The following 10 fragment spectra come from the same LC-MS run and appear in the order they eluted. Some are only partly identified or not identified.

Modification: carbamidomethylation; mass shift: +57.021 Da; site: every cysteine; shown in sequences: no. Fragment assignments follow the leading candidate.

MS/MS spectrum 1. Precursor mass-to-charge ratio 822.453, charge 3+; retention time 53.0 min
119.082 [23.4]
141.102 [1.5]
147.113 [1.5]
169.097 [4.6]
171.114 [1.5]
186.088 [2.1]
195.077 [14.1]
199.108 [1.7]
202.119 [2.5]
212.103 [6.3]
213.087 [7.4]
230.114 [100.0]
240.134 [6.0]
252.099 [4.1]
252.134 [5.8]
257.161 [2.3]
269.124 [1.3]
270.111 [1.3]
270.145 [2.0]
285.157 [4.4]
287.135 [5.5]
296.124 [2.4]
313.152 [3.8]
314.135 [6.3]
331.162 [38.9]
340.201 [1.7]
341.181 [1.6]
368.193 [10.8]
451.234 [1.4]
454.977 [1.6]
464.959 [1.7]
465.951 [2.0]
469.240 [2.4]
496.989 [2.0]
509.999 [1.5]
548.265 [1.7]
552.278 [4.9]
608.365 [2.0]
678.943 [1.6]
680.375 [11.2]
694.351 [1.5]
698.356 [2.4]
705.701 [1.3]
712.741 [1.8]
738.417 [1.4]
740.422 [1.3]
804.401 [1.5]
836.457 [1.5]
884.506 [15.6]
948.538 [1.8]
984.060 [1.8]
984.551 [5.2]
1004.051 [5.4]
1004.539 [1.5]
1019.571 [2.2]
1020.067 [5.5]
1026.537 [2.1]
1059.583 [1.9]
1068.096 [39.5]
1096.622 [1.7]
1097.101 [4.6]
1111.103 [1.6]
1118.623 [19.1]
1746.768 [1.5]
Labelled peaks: 230.11: b2 | 1068.10: y20^2 | 331.16: b3 | 1118.62: y21^2 | 884.51: y16^2 | 680.38: y6 | 368.19: PAAQ internal | 213.09: b2-NH3 | 314.14: b3-NH3 | 212.10: b2-H2O | 240.13: PAA internal | 252.13: TPA-H2O internal | 287.14: SQA internal | 552.28: b6-H2O | 169.10: PA internal | 313.15: b3-H2O | 202.12: a2 | 698.36: b7 | 469.24: y4-NH3 | 257.16: y2-H2O | 1019.57: y19^2 | 270.15: TPA internal | 1059.58: y20-NH3^2 | 984.06: y18^2 | 948.54: y17^2 | 199.11: TP internal | 341.18: TPAA internal | 147.11: y1 | 171.11: TP-CO internal | 141.10: PA-CO internal | 269.12: SQA-H2O internal
Proposed sequence: TQTPAAQPVPRPVSQARPPPNQK, highly likely, 90%
Modifications: none

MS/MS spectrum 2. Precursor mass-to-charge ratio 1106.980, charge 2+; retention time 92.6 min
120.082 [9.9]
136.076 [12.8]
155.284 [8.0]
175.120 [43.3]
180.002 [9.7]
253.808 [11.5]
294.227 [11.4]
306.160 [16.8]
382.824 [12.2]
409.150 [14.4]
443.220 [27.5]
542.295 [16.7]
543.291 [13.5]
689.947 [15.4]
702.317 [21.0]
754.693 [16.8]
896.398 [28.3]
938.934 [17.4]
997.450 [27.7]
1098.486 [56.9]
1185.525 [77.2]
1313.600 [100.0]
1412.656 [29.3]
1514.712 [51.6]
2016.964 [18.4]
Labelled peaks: 1313.60: y11 | 1185.53: y10 | 1098.49: y9 | 175.12: y1 | 1412.66: y12 | 896.40: y7 | 997.45: y8 | 443.22: y3 | 702.32: y5 | 938.93: y16^2 | 306.16: y2 | 542.30: y4 | 136.08: imm Y | 120.08: imm F
Proposed sequence: YGDSEFTVQSTTGHCVHMR isolated at M+1, highly likely, 90%
Modifications: only the fixed ones

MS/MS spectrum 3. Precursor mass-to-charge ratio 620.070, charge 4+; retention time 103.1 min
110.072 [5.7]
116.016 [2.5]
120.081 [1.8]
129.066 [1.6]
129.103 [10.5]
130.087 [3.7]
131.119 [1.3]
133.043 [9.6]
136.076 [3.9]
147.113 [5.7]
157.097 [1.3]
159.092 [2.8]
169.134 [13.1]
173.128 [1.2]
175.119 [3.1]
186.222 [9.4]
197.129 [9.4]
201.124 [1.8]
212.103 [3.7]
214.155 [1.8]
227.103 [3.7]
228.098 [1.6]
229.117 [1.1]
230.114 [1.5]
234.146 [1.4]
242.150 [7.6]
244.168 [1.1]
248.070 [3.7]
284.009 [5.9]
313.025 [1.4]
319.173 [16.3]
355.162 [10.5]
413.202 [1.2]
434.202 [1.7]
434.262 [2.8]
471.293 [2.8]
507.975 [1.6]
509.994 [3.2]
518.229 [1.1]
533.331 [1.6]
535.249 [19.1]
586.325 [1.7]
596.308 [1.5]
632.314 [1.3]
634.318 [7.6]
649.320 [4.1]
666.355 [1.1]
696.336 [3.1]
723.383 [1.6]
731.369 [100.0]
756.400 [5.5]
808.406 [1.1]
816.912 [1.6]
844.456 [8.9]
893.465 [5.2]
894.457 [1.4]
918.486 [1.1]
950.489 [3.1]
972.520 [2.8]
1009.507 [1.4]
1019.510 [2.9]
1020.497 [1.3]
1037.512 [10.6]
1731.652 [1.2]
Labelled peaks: 731.37: y7 | 535.25: y5 | 319.17: y3 | 169.13: PV-CO internal | 1037.51: b10 | 355.16: PEQ internal | 197.13: PV internal | 844.46: y8 | 242.15: QL internal | 634.32: y6 | 110.07: imm H | 756.40: b7 | 893.47: b8 | 227.10: PE internal | 175.12: y1 | 950.49: b9 | 696.34: b13^2 | 1019.51: b10-H2O | 972.52: y9 | 214.16: QL-CO internal | 201.12: VT internal | 434.20: y4 | 816.91: b15^2 | 596.31: PEQLQ internal | 1020.50: b10-NH3 | 632.31: b12^2 | 173.13: VT-CO internal | 413.20: PVTD internal | 518.23: y5-NH3 | 808.41: b15-NH3^2
Proposed sequence: ARVVNTDHGSPEQLQIPVTDSGR isolated at M+1, highly likely, 90%
Modifications: none

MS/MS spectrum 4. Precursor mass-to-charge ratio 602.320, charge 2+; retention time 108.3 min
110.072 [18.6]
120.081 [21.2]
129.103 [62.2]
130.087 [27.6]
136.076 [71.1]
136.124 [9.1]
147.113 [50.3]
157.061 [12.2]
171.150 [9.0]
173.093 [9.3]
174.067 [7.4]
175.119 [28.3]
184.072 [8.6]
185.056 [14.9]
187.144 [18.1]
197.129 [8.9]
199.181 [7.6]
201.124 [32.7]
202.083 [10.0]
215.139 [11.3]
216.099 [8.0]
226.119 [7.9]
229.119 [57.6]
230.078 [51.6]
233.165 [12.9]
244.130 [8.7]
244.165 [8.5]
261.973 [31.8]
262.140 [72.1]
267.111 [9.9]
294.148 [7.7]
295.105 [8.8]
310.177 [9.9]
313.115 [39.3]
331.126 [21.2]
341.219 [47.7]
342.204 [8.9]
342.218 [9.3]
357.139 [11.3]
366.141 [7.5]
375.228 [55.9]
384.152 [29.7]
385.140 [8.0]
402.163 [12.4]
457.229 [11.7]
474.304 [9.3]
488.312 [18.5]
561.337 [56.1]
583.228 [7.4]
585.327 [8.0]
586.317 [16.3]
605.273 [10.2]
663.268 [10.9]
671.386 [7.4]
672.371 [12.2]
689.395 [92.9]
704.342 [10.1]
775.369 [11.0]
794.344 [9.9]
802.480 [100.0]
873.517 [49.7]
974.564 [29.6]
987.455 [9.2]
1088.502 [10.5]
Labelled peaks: 802.48: y7 | 689.40: y6 | 561.34: y5 | 230.08: b2 | 873.52: y8 | 313.12: b3-H2O | 201.12: SL internal | 384.15: b4-H2O | 974.56: y9 | 175.12: y1 | 331.13: b3 | 402.16: b4 | 672.37: y6-NH3 | 202.08: a2 | 474.30: y4 | 173.09: TA internal | 216.10: NT internal | 385.14: b4-NH3 | 671.39: y6-H2O
Proposed sequence: N[+0.9840]NTALQSVSLR, about even, 55% or NN[+0.9840]TALQSVSLR, about even, 45%
The doubt is over which residue is modified.

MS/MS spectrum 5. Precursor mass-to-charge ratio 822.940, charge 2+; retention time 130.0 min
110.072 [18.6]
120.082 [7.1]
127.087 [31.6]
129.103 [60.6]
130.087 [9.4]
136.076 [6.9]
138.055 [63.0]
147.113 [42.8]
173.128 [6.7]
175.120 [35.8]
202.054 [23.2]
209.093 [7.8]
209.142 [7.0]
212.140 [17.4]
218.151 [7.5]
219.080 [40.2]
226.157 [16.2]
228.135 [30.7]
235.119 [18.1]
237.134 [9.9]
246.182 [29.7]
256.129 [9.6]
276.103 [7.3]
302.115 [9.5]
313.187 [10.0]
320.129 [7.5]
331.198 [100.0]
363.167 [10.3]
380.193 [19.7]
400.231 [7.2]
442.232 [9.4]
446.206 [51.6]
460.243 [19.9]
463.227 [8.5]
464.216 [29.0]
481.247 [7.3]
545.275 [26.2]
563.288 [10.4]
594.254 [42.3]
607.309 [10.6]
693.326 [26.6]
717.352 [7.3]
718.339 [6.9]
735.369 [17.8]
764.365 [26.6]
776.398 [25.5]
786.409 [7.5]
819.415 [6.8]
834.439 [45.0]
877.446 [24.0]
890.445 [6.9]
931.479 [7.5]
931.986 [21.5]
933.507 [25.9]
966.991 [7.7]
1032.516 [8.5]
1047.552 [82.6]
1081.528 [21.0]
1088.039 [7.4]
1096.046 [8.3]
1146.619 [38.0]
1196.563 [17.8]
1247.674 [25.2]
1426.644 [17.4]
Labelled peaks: 331.20: y3 | 1047.55: y9 | 129.10: y1-H2O | 834.44: y7 | 147.11: y1 | 1146.62: y10 | 933.51: y8 | 1247.67: y11 | 460.24: y4 | 380.19: b3-H2O | 735.37: y6 | 607.31: y5 | 313.19: y3-H2O | 442.23: y4-H2O | 130.09: y1-NH3 | 717.35: y6-H2O | 481.25: b4-H2O | 120.08: imm F | 718.34: y6-NH3
Proposed sequence: [+43.0058]-EPKTVNVVQFEPSK, more likely than not, 65% or EPK[+43.0058]TVNVVQFEPSK, less likely, 20%
The doubt is over which residue is modified.

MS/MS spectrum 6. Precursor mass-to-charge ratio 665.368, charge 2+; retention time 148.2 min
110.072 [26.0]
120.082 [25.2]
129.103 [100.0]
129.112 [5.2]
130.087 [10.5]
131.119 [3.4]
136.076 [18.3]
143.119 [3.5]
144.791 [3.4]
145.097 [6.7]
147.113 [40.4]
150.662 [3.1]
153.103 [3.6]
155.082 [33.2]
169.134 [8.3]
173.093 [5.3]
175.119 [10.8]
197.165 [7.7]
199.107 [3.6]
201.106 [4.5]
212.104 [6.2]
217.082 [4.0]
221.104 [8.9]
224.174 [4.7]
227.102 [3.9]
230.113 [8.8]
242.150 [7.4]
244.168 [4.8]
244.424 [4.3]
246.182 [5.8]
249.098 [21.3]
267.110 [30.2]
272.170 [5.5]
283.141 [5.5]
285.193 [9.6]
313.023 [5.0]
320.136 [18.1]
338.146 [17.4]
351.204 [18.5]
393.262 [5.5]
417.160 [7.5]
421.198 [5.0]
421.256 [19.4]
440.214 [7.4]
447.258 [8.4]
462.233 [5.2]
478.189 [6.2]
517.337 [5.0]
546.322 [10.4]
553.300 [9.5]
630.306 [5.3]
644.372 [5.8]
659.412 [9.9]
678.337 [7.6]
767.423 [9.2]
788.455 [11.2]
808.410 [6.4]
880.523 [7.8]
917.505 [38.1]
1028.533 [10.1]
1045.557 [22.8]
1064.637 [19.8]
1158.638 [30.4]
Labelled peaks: 129.10: y1-H2O | 147.11: y1 | 917.51: y8 | 1158.64: y10 | 1045.56: y9 | 788.46: y7 | 130.09: y1-NH3 | 546.32: y5 | 1028.53: y9-NH3 | 659.41: y6 | 285.19: b2 | 447.26: y4 | 246.18: y2
Proposed sequence: [+43.0058]-KLQEEIVNSVK, highly likely, 90%
Modifications: carbamylation on the N-terminus

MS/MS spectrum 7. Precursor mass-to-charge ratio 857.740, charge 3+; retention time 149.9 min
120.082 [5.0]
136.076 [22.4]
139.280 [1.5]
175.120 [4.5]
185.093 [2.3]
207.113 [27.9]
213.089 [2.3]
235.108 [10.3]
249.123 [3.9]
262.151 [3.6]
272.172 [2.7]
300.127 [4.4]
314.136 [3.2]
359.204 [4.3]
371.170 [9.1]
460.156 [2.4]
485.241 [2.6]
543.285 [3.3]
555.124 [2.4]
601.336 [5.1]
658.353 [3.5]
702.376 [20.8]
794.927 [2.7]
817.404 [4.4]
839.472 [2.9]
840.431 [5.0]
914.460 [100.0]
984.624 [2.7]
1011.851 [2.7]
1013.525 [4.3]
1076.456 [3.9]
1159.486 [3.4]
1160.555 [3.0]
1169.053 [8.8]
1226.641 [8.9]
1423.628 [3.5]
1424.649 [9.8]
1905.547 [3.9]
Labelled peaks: 914.46: y8 | 207.11: a2 | 136.08: imm Y | 702.38: y6 | 235.11: b2 | 1169.05: y21^2 | 601.34: y5 | 120.08: imm F | 175.12: y1 | 817.40: y7 | 1013.53: y9 | 249.12: TF internal | 262.15: y2 | 314.14: PDT internal | 185.09: PS internal | 213.09: PD internal
Proposed sequence: AYPSDCPEHGPVTFVPDTPIESR, highly likely, 90%
Modifications: only the fixed ones

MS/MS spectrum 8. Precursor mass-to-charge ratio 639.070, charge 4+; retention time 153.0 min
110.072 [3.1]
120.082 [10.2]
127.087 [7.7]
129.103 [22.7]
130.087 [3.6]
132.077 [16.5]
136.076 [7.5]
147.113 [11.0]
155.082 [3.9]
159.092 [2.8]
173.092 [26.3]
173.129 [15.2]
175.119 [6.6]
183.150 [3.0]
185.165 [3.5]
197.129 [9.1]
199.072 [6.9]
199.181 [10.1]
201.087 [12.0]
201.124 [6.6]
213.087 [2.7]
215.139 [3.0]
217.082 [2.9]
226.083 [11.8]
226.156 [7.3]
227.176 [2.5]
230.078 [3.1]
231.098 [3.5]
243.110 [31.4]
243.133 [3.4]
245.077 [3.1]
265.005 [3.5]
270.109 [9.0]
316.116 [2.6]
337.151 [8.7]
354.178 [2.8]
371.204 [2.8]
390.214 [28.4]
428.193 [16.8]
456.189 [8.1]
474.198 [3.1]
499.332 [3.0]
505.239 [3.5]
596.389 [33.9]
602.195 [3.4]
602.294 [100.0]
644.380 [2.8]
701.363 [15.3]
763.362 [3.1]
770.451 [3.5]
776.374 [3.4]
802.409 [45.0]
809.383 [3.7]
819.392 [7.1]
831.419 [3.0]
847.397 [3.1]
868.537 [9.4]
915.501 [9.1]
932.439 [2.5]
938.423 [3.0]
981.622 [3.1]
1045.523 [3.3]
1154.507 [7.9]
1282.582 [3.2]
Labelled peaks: 602.29: y5 | 802.41: y7 | 243.11: b2 | 390.21: y3 | 129.10: y1-H2O | 701.36: y6 | 173.13: TV-CO internal | 226.08: b2-NH3 | 147.11: y1 | 199.18: LL-CO internal | 915.50: y8 | 197.13: VP internal | 270.11: PDG internal | 456.19: PDGW internal | 226.16: KP internal | 199.07: ES-H2O internal | 201.12: TV internal | 809.38: y14^2 | 130.09: y1-NH3 | 505.24: y4 | 243.13: EL internal | 245.08: Q[+0.9840]D internal | 215.14: LT internal | 217.08: ES internal | 159.09: imm W | 371.20: b3 | 354.18: b3-NH3 | 213.09: PD internal | 227.18: LL internal
Proposed sequence: NQKPKPENQ[+0.9840]DESELLTVPDGWK, about even, 40% or NQKPKPENQDESELLTVPDGWK isolated at M+1, less likely, 25% or NQKPKPEN[+0.9840]QDESELLTVPDGWK, less likely, 25%

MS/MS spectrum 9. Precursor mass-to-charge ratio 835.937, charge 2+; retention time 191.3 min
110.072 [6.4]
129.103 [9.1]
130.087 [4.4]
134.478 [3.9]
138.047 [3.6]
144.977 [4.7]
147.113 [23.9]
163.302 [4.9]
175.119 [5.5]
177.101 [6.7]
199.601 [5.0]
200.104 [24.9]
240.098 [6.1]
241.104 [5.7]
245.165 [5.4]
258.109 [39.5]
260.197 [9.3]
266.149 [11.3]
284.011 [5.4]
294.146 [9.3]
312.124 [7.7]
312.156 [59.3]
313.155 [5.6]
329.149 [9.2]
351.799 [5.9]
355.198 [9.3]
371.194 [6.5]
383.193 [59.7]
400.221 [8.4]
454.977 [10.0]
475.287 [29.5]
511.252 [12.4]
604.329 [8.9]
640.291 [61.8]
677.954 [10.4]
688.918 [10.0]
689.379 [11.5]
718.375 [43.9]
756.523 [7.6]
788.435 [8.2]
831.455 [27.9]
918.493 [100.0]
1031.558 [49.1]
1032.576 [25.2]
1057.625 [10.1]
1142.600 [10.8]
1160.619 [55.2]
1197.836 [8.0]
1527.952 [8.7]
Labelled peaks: 918.49: y8 | 640.29: b6 | 383.19: b4 | 312.16: b3 | 1160.62: y10 | 718.38: y6 | 258.11: QE internal | 475.29: y4 | 831.46: y7 | 200.10: AQ internal | 147.11: y1 | 511.25: b5 | 1142.60: y10-H2O | 260.20: y2 | 294.15: b3-H2O | 355.20: a4 | 329.15: AQE internal | 129.10: y1-H2O | 604.33: y5 | 400.22: SLAQ internal | 371.19: QEL internal | 240.10: QE-H2O internal | 130.09: y1-NH3
Proposed sequence: [-17.0265]-QSLAQELSLNESQIK, almost certain, 99%
Modifications: cyclisation to pyroglutamate on the N-terminus

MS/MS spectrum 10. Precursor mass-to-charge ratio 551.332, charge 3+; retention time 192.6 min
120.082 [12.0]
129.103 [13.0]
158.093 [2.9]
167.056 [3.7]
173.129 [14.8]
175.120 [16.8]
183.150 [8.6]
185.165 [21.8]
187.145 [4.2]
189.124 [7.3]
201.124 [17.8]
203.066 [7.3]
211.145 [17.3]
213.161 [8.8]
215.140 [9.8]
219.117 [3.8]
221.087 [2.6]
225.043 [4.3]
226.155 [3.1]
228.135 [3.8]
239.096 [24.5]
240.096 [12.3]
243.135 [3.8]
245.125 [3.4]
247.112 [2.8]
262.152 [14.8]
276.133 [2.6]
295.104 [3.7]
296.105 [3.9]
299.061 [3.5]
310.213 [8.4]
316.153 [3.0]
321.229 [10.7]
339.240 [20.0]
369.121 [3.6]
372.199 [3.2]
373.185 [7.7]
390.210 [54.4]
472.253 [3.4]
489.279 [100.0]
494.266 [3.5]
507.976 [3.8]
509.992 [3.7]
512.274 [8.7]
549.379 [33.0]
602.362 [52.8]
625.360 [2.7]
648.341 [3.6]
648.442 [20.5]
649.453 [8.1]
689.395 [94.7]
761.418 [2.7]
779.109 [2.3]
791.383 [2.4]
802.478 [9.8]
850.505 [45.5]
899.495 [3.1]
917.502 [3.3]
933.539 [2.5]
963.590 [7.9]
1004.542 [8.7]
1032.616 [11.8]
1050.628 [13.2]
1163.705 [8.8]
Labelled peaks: 489.28: y4 | 689.40: y6 | 390.21: y3 | 602.36: y5 | 850.51: b8 | 549.38: b5 | 185.17: LV-CO internal | 648.44: b6 | 339.24: b3 | 201.12: LS internal | 211.15: PL internal | 175.12: y1 | 173.13: LS-CO internal | 262.15: y2 | 1050.63: b10 | 1032.62: b10-H2O | 321.23: b3-H2O | 802.48: y7 | 213.16: LV internal | 1163.71: b11 | 1004.54: y9 | 512.27: PLVSD internal | 183.15: PL-CO internal | 310.21: PLV internal | 963.59: b9 | 373.19: y3-NH3 | 203.07: SD internal | 228.14: VQ internal | 494.27: y9-NH3^2 | 472.25: y4-NH3 | 245.13: y2-NH3 | 917.50: y8 | 372.20: y3-H2O | 226.16: b2 | 899.50: y8-H2O | 316.15: SDL internal | 158.09: y1-NH3 | 625.36: PLVSDL internal
Proposed sequence: KPLPLVSDLSLVQSR, almost certain, 99%
Modifications: none

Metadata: The sample was obtained from Homo sapiens. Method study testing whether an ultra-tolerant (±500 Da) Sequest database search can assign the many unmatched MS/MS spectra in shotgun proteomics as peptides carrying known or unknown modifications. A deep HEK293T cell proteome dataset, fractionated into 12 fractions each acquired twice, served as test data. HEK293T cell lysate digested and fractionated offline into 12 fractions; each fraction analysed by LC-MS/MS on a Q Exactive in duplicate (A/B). Experimental condition: strain: HEK293T; material: cells; method: Q Exactive, data-dependent MS/MS. Cleavage enzyme: trypsin. Precursor fragmentation: HCD.